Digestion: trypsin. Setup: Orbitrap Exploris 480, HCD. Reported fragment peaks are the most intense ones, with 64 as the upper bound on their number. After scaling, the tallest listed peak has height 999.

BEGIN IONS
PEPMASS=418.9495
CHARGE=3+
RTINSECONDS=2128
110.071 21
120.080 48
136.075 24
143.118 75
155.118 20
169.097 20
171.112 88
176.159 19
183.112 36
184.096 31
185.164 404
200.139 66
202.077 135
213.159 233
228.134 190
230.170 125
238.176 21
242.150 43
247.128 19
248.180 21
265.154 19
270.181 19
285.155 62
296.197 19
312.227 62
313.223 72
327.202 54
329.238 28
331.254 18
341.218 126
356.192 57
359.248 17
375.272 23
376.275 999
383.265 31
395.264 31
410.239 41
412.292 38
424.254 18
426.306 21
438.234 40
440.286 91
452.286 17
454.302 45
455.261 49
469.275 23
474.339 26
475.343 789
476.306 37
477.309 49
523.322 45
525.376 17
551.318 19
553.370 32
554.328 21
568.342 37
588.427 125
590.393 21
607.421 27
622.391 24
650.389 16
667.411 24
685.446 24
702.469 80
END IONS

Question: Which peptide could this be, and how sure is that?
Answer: VIVAGLNIVK(+229.16)
How sure: 99%

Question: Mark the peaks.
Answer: 376.275 is y1, 475.343 is y2, 185.164 is a2, 213.159 is b2, 228.134 is internal LN, 341.218 is internal LNI, 588.427 is y3, 230.170 is cleaved tag, 440.286 is b5, 171.112 is internal VA, 702.469 is y4, 143.118 is internal VA-28, 200.139 is internal LN-28, 285.155 is internal GLN, 312.227 is b3, 356.192 is internal AGLN, 327.202 is internal NIV, 242.150 is internal AGL, 412.292 is a5, 553.370 is b6, 383.265 is b4, 685.446 is y4-17, 667.411 is b7, 238.176 is y2^2, 359.248 is y1-17, 525.376 is a6, 650.389 is b7-17

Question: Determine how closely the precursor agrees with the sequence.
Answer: theoretical_mz=418.9497; error=-0.6 ppm.

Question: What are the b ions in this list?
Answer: b2, b3, b4, b5, b6 and b7.

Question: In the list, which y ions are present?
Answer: y1, y2, y3 and y4.

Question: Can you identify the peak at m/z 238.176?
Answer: Identity of m/z 238.176: y2^2 - the last 2 residues (VK), charge 2+.